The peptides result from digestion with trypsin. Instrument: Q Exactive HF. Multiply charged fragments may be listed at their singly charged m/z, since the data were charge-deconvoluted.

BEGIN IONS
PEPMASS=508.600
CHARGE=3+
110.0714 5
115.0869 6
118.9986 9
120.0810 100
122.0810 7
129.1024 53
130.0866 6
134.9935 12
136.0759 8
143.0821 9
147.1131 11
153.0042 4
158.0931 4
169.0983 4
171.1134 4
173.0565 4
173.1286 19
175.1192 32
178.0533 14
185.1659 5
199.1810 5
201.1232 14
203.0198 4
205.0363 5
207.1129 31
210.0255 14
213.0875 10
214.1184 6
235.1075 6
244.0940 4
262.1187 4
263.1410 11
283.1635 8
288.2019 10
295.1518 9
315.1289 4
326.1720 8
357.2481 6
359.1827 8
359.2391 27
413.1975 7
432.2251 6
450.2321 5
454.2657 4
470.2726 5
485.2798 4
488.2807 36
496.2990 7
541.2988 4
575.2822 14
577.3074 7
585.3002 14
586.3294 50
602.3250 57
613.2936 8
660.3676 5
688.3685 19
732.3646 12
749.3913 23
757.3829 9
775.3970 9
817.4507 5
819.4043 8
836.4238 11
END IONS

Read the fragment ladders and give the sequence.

The precursor, m/z 508.600 with charge state 3+, has neutral mass 1522.778 Da.

y series (read from the C-terminus; start 19.018, water plus a proton):
y1 175.1192: +156.1014 = R
y2 288.2019: +113.0827 = L/I
y3 359.2391: +71.0372 = A
y4 488.2807: +129.0416 = E
y5 602.3250: +114.0443 = N
y6 749.3913: +147.0663 = F
y7 836.4238: +87.0325 = S
Taking the last y ion from MH+ leaves 687.36 = a stretch of undetermined residues

Stepping through the b ions from the N-terminus, beginning from a proton (1.007):
b2 235.1075: +234.1002 = a mass that would fit A + Y, or F + S, or H + P
b 575.2822: +340.1747 = a stretch of undetermined residues
b 688.3685: +113.0863 = L/I
b 775.3970: +87.0285 = S

Sequence with mass gaps: <234.1002><340.1747>LSFNEALR. Any L could be I.

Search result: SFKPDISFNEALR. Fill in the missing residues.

234.1002: SF, 234.100 by calculation
340.1747: KPD, 340.175 by calculation
Its calculated mass is 1522.778 Da, and the precursor gives 1522.778.

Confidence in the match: confident, 99%
Labelled peaks: immonium F = 120.0810, y5 = 602.3250, y4 = 488.2807, y1 = 175.1192, a2 = 207.1129, y3 = 359.2391, y6 = 749.3913, b6 = 688.3685, internal-IS-CO = 173.1286, b5 = 575.2822, internal-IS = 201.1232, y5-NH3 = 585.3002, y6-NH3 = 732.3646, y7 = 836.4238, y2 = 288.2019, internal-PD = 213.0875, b7-H2O = 757.3829, b7 = 775.3970, internal-PDI = 326.1720, y7-NH3 = 819.4043, b2 = 235.1075, a6 = 660.3676, y4-H2O = 470.2726, internal-FN = 262.1187, y1-NH3 = 158.0931, internal-KPDI = 454.2657, internal-NEA = 315.1289, internal-NE = 244.0940